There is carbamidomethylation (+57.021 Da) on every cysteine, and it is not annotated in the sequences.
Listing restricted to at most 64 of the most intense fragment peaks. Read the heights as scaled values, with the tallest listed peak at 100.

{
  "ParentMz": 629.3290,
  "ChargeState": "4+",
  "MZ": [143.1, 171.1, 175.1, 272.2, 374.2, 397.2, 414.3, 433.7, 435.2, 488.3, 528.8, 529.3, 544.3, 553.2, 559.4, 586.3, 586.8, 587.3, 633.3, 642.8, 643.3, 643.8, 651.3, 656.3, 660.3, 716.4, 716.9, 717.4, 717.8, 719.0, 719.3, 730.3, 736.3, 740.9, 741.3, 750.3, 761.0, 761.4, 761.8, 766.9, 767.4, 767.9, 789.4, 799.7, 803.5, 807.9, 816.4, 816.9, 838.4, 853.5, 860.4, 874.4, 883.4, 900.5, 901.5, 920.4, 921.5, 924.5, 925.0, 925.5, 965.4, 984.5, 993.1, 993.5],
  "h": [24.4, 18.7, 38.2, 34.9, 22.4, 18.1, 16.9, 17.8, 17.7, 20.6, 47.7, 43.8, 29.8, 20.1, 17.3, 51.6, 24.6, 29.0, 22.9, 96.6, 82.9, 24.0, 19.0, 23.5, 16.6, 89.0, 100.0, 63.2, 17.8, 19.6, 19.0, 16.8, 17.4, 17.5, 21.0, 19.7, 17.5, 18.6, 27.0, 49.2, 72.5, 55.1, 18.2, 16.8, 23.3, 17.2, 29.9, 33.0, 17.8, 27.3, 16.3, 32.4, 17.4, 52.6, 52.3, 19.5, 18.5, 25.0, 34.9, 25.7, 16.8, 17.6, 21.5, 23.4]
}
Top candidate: TNQWHTDVTFIDRPPFASILR (confidence 99%)
Molecular formula: C115H172N32O32
Error: +2.1 ppm
Matched intensity: 35%
Bonds covered: 14 of 20
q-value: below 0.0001
Protein match: Taurine dioxygenase (Tery_3110, Q10ZT1)
Taxon: Trichodesmium erythraeum
Neutral mass: 2513.287 Da
Residues the ladder does not order: T1-W4, P15-F16, S18-L20
Labelled peaks: 175.1 = y1, 488.3 = y4, 528.8 = y9^2, 559.4 = y5, 586.3 = y10^2, 642.8 = y11^2, 716.9 = y12^2, 730.3 = b12^2, 750.3 = b6-H2O, 766.9 = y13^2, 803.5 = y7, 816.9 = y14^2, 874.4 = y15^2, 883.4 = b7, 900.5 = y8, 925.0 = y16^2, 965.4 = b8-NH3, 993.5 = y17^2

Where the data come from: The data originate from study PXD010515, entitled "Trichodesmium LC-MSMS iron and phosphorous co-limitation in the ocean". Organism: Trichodesmium erythraeum IMS101. Experimental condition: strain: IMS101. The digesting enzyme was trypsin. Spectra were acquired on Orbitrap Fusion. Expect fragment mass errors of up to 0.5 m/z.